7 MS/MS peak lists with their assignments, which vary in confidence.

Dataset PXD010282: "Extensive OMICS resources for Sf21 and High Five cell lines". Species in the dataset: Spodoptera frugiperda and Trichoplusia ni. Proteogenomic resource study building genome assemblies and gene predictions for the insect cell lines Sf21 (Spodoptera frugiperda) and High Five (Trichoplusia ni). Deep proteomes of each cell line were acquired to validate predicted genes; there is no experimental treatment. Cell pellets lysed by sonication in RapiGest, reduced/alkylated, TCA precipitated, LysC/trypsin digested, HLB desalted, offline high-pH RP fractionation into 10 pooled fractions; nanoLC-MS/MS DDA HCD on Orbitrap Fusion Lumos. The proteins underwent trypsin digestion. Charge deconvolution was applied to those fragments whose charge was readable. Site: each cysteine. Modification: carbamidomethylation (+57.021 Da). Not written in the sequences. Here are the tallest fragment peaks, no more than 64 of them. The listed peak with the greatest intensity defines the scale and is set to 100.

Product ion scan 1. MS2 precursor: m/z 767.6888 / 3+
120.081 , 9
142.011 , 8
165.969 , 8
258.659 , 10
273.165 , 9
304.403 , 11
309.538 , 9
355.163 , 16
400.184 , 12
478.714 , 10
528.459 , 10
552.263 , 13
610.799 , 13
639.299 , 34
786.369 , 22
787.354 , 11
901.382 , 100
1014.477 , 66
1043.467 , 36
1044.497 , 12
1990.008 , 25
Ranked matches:
  SGATTPQEAAEMLLDFSSSSGSK - very likely
Formula: C95H153N25O39S
Precursor neutral mass: 2300.045 Da
Fragment annotation: 120.081 [F immonium]; 355.163 [internal PQE]; 400.184 [b5-H2O]; 552.263 [y6]; 639.299 [y7]; 786.369 [y8]; 901.382 [y9]; 1014.477 [y10]; 1043.467 [b11]

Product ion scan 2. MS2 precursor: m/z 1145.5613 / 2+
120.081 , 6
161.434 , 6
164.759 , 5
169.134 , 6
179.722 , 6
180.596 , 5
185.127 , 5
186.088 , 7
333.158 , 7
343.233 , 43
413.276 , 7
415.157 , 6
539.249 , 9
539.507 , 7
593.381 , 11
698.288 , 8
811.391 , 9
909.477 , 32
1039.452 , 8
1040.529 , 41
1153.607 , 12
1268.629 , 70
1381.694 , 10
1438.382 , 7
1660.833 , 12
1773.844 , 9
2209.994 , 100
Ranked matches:
  ALFGQNDYIDIMGSGDLHPVK - very likely
Formula: C102H156N26O32S
From protein: Large ribosomal subunit protein mL51 (LOC113492582, A0A7E5VC80)
Species: Trichoplusia ni
Precursor neutral mass: 2289.108 Da
Fragment annotation: 120.081 [F immonium]; 185.127 [b2]; 186.088 [internal GQ]; 333.158 [internal FGQ]; 343.233 [y3]; 415.157 [internal GQND]; 593.381 [y5]; 909.477 [y9]; 1040.529 [y10]; 1153.607 [y11]; 1268.629 [y12]; 1381.694 [y13]; 1773.844 [y16]

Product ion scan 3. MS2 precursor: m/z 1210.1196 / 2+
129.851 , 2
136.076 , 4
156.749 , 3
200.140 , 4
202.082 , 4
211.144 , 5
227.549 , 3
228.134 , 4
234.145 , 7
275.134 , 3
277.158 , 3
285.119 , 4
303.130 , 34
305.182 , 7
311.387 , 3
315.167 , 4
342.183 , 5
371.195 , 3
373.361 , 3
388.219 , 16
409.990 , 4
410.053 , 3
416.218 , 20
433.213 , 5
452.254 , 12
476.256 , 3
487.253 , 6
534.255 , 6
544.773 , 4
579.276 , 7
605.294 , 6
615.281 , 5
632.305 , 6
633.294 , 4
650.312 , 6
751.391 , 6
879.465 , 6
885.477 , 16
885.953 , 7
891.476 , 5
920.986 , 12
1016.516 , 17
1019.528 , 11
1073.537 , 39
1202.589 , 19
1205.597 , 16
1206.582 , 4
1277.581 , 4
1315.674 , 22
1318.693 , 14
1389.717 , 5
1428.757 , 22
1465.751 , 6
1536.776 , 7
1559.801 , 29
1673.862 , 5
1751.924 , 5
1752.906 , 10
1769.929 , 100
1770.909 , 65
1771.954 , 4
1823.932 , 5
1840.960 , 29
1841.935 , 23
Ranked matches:
  TSNLYAPIMLLEGHQGEIFASK - near certain
Formula: C109H171N27O33S
From protein: U5 small nuclear ribonucleoprotein 40 kDa protein (LOC113503864, A0A7E5WNS6)
Species: Trichoplusia ni
Precursor neutral mass: 2418.225 Da
Fragment annotation: 136.076 [Y immonium]; 200.140 [internal NL-CO]; 202.082 [internal SN]; 211.144 [internal PI]; 228.134 [internal NL]; 234.145 [y2]; 275.134 [a3]; 277.158 [internal LY]; 285.119 [b3-H2O]; 303.130 [b3]; 305.182 [y3]; 315.167 [internal SNL]; 342.183 [internal PIM]; 388.219 [a4]; 416.218 [b4]; 452.254 [y4]; 579.276 [b5]; 632.305 [b6-H2O]; 633.294 [b6-NH3]; 650.312 [b6]; 751.391 [y7]; 879.465 [y8]; 885.477 [y16^2]; 920.986 [y17^2]; 1016.516 [y9]; 1073.537 [y10]; 1202.589 [y11]; 1315.674 [y12]; 1428.757 [y13]; 1559.801 [y14]; 1751.924 [y16-H2O]; 1752.906 [y16-NH3]; 1769.929 [y16]; 1823.932 [y17-NH3]; 1840.960 [y17]

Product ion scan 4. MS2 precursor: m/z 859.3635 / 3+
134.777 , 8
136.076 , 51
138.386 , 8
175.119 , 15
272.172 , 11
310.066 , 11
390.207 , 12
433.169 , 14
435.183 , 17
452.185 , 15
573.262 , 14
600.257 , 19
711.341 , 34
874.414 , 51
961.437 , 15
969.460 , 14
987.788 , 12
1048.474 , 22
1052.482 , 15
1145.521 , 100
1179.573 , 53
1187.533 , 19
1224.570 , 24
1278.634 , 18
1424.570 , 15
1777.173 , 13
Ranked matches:
  YEEDLWTDTDYPSSYGSQTYR - very likely
Formula: C114H154N26O43
From protein: La-related protein 1-like (LOC113508673, A0A7E5X2W4)
Species: Trichoplusia ni
Precursor neutral mass: 2575.069 Da
Fragment annotation: 136.076 [Y immonium]; 175.119 [y1]; 573.262 [y10^2]; 711.341 [y6]; 961.437 [y8]; 1048.474 [y9]; 1145.521 [y10]

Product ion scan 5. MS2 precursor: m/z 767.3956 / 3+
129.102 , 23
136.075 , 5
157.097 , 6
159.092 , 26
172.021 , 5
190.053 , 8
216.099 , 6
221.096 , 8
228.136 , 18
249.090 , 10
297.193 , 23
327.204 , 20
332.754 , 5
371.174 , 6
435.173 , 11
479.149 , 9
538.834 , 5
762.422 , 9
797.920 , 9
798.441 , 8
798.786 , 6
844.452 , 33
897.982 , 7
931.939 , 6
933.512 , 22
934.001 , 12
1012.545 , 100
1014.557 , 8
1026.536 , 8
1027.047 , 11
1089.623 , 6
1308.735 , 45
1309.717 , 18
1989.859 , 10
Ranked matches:
  M[Oxidation]TWASIASQPAKPAPSTQGGAVK - very likely
Formula: C100H162N28O32S
From protein: YTH domain-containing family protein 3 isoform X1 (LOC113492823, A0A7E5VDC4)
Species: Trichoplusia ni
Precursor neutral mass: 2299.165 Da
Fragment annotation: 129.102 [y1-H2O]; 159.092 [W immonium]; 216.099 [internal SQ]; 221.096 [a2]; 228.136 [internal GAV]; 249.090 [b2]; 297.193 [internal PAK]; 371.174 [b3-CH4SO]; 435.173 [b3]; 762.422 [y16^2]; 797.920 [y17^2]; 844.452 [y9]; 897.982 [y19^2]; 933.512 [y20^2]; 1012.545 [y11]; 1026.536 [y21^2]; 1308.735 [y14]

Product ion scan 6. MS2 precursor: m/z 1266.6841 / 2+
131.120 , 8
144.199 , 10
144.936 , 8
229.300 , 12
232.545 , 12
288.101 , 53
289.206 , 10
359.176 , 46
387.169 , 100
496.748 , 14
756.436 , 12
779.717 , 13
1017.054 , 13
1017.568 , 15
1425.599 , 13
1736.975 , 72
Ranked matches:
  [Acetyl]-MNVLPAQPVGIQSTAGAVPIRNEK - toss-up
Precursor neutral mass: 2531.354 Da
Fragment annotation: 288.101 [b2]; 359.176 [a3]; 387.169 [b3]; 756.436 [y6]; 1017.054 [y20^2]; 1736.975 [y17]

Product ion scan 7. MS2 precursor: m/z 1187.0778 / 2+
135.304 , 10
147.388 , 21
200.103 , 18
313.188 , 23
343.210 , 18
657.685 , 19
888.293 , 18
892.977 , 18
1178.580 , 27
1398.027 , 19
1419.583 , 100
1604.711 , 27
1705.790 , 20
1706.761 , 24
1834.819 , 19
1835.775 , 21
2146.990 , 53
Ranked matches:
  ILAQLETGKGDDETSQQSEAPR - very likely
Formula: C97H161N29O40
From protein: U5 small nuclear ribonucleoprotein 200 kDa helicase (LOC113505650, A0A7E5WTU0)
Species: Trichoplusia ni
Precursor neutral mass: 2372.141 Da
Fragment annotation: 200.103 [internal AQ]; 313.188 [internal LAQ]; 343.210 [y3]; 1178.580 [precursor-NH3^2]; 1419.583 [y13]; 1604.711 [y15]; 1705.790 [y16]; 1834.819 [y17]; 2146.990 [y20]